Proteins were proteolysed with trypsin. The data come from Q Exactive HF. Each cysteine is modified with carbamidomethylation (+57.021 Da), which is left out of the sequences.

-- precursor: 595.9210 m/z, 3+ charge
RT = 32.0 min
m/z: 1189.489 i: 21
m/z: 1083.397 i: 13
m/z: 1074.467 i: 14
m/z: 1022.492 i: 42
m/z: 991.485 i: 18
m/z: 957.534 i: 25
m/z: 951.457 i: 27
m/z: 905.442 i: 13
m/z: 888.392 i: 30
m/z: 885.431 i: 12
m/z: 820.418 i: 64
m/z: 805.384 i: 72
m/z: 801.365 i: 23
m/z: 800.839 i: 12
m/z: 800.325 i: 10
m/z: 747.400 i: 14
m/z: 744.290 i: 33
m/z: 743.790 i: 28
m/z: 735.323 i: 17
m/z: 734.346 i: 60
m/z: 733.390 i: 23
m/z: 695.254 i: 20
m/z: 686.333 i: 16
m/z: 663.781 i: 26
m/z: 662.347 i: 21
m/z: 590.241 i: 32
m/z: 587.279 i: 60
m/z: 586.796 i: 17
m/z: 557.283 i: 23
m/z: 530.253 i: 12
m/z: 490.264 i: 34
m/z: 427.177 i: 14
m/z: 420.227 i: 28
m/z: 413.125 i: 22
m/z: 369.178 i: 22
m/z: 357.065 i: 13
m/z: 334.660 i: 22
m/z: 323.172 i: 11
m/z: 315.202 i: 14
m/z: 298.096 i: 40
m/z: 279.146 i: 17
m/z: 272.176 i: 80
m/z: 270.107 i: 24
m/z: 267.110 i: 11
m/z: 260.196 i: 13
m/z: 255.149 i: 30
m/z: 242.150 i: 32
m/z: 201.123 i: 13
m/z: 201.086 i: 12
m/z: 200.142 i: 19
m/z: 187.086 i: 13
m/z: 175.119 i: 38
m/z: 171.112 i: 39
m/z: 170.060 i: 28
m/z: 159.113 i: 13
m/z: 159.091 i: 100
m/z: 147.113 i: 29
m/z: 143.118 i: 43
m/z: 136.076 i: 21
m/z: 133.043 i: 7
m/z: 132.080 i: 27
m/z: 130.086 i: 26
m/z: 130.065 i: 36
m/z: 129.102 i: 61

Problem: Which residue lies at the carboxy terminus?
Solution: K (lysine).

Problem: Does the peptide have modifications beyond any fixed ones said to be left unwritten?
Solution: No, nothing to report.

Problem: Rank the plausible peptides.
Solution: WICHDWSDEHCLK
P(correct): 99%

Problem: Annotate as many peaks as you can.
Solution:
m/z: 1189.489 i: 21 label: y9
m/z: 1083.397 i: 13 label: unassigned
m/z: 1074.467 i: 14 label: y8
m/z: 1022.492 i: 42 label: unassigned
m/z: 991.485 i: 18 label: unassigned
m/z: 957.534 i: 25 label: unassigned
m/z: 951.457 i: 27 label: unassigned
m/z: 905.442 i: 13 label: unassigned
m/z: 888.392 i: 30 label: y7
m/z: 885.431 i: 12 label: unassigned
m/z: 820.418 i: 64 label: unassigned
m/z: 805.384 i: 72 label: unassigned
m/z: 801.365 i: 23 label: y6
m/z: 800.839 i: 12 label: unassigned
m/z: 800.325 i: 10 label: y12(2+)
m/z: 747.400 i: 14 label: unassigned
m/z: 744.290 i: 33 label: y11(2+)+i
m/z: 743.790 i: 28 label: y11(2+)
m/z: 735.323 i: 17 label: unassigned
m/z: 734.346 i: 60 label: unassigned
m/z: 733.390 i: 23 label: unassigned
m/z: 695.254 i: 20 label: unassigned
m/z: 686.333 i: 16 label: y5
m/z: 663.781 i: 26 label: y10(2+)
m/z: 662.347 i: 21 label: unassigned
m/z: 590.241 i: 32 label: parent-NH3(3+)
m/z: 587.279 i: 60 label: unassigned
m/z: 586.796 i: 17 label: unassigned
m/z: 557.283 i: 23 label: y4
m/z: 530.253 i: 12 label: unassigned
m/z: 490.264 i: 34 label: unassigned
m/z: 427.177 i: 14 label: unassigned
m/z: 420.227 i: 28 label: y3
m/z: 413.125 i: 22 label: internal CHD
m/z: 369.178 i: 22 label: unassigned
m/z: 357.065 i: 13 label: unassigned
m/z: 334.660 i: 22 label: y5-H2O(2+)
m/z: 323.172 i: 11 label: unassigned
m/z: 315.202 i: 14 label: unassigned
m/z: 298.096 i: 40 label: unassigned
m/z: 279.146 i: 17 label: y4(2+)
m/z: 272.176 i: 80 label: a2
m/z: 270.107 i: 24 label: unassigned
m/z: 267.110 i: 11 label: unassigned
m/z: 260.196 i: 13 label: y2
m/z: 255.149 i: 30 label: unassigned
m/z: 242.150 i: 32 label: unassigned
m/z: 201.123 i: 13 label: unassigned
m/z: 201.086 i: 12 label: unassigned
m/z: 200.142 i: 19 label: unassigned
m/z: 187.086 i: 13 label: unassigned
m/z: 175.119 i: 38 label: unassigned
m/z: 171.112 i: 39 label: unassigned
m/z: 170.060 i: 28 label: unassigned
m/z: 159.113 i: 13 label: unassigned
m/z: 159.091 i: 100 label: Imm-W
m/z: 147.113 i: 29 label: y1
m/z: 143.118 i: 43 label: unassigned
m/z: 136.076 i: 21 label: unassigned
m/z: 133.043 i: 7 label: Imm-C(cam)
m/z: 132.080 i: 27 label: unassigned
m/z: 130.086 i: 26 label: y1-NH3
m/z: 130.065 i: 36 label: unassigned
m/z: 129.102 i: 61 label: y1-H2O
Looks chimeric with: AVAMSATDGLTR, charge 2, m/z 596.80; its peaks: 171.112 is b2, 175.119 is y1, 242.150 is b3, 662.347 is y6, 820.418 is y8, 951.457 is y9, 1022.492 is y10